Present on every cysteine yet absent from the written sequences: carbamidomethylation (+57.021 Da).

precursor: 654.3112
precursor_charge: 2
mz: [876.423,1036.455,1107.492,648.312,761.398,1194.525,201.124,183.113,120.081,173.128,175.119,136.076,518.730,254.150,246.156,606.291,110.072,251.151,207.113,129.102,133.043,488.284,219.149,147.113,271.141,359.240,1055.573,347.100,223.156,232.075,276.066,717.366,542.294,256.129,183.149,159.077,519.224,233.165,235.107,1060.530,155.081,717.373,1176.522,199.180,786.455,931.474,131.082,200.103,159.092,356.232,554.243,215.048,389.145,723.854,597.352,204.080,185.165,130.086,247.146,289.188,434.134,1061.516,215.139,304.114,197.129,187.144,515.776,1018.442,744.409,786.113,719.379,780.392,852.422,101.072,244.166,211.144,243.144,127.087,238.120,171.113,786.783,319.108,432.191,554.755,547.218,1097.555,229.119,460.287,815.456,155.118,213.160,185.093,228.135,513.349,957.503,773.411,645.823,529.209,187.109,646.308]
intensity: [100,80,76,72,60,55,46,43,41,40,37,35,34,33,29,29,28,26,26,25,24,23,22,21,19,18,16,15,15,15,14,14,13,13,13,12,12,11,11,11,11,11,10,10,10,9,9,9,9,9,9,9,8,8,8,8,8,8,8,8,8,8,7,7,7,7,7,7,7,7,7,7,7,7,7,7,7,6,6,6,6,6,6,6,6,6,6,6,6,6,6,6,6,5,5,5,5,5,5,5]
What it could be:
- LSACDLCEIAR, probability 0.99
PTMs: only the fixed ones | Formula: C52H90N16O19S2 | Theoretical neutral mass: 1306.6010 Da | Mass error: +5.3 ppm | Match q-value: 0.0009 | Source protein: AMP deaminase (AMPD, O80452) | Protein positions: 761-771 | Precursor neutral mass: 1306.608 Da | Order not fixed by the main ion series: none
Identified fragments: 175.119 -> y1+ +R; 246.156 -> y2+ +A; 359.240 -> y3+ +I; 488.284 -> y4+ +E; 648.312 -> y5+ +C; 761.398 -> y6+ +L; 876.423 -> y7+ +D; 1036.455 -> y8+ +C; 518.730 -> y8++; 1107.492 -> y9+ +A; 1194.525 -> y10+ +S; 201.124 -> b2+ +LS; 432.191 -> b4+ +AC; 547.218 -> b5+ +D; 1018.442 -> y8-H2O+; 1176.522 -> y10-H2O+; 183.113 -> b2-H2O+; 254.150 -> b3-H2O+; 529.209 -> b5-H2O+; 173.128 -> a2+; 244.166 -> a3+; 519.224 -> a5+; 131.082 -> int. SA-CO; 159.077 -> int. SA; 204.080 -> int. AC-CO; 229.119 -> int. DL; 232.075 -> int. AC; 276.066 -> int. CD; 319.108 -> int. SAC; 347.100 -> int. ACD; 434.134 -> int. SACD; 133.043 -> imm. C(cam)

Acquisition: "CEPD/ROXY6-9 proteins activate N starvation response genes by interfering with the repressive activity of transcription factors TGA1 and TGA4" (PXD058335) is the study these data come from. Organism(s): Arabidopsis thaliana. Sample details: strain: Col-0; material: root; treatment: biotin 150 µM, 1 h; extract: streptavidin pull-down of biotinylated proteins. Digestion protease: trypsin. The instrument was Q Exactive HF. Fragment peaks have been charge-reduced to 1+ wherever their charge could be determined.